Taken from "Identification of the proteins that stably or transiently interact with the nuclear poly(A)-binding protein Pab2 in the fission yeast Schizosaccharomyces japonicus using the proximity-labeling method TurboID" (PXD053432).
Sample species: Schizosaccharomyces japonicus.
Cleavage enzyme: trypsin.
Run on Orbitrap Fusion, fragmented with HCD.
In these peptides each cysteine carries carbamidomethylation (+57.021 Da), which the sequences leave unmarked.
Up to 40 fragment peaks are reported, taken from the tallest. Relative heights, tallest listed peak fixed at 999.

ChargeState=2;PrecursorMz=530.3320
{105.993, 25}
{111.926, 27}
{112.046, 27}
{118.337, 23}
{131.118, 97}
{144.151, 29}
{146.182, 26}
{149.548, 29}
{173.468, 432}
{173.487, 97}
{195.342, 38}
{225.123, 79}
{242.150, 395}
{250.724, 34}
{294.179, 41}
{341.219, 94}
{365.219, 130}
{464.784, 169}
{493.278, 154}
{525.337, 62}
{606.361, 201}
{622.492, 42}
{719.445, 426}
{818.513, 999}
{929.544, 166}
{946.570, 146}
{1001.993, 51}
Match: IQVLLQAFK
Match probability: 0.99
Modified residues: none
Elemental formula: C51H86N12O12
Monoisotopic mass: 1058.6488 Da
Share of listed intensity explained: 70%
Bonds covered: 7 of 8
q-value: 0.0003
Protein's organism: Schizosaccharomyces japonicus
Observed mass: 1058.649 Da
Residues whose order the peaks leave open: F8-K9
What each peak is:
{105.993, 25} "unknown"
{111.926, 27} "unknown"
{112.046, 27} "unknown"
{118.337, 23} "unknown"
{131.118, 97} "unknown"
{144.151, 29} "unknown"
{146.182, 26} "unknown"
{149.548, 29} "unknown"
{173.468, 432} "unknown"
{173.487, 97} "unknown"
{195.342, 38} "unknown"
{225.123, 79} "b2-NH3"
{242.150, 395} "b2"
{250.724, 34} "unknown"
{294.179, 41} "y2"
{341.219, 94} "b3"
{365.219, 130} "y3"
{464.784, 169} "unknown"
{493.278, 154} "y4"
{525.337, 62} "unknown"
{606.361, 201} "y5"
{622.492, 42} "unknown"
{719.445, 426} "y6"
{818.513, 999} "y7"
{929.544, 166} "y8-NH3"
{946.570, 146} "y8"
{1001.993, 51} "unknown"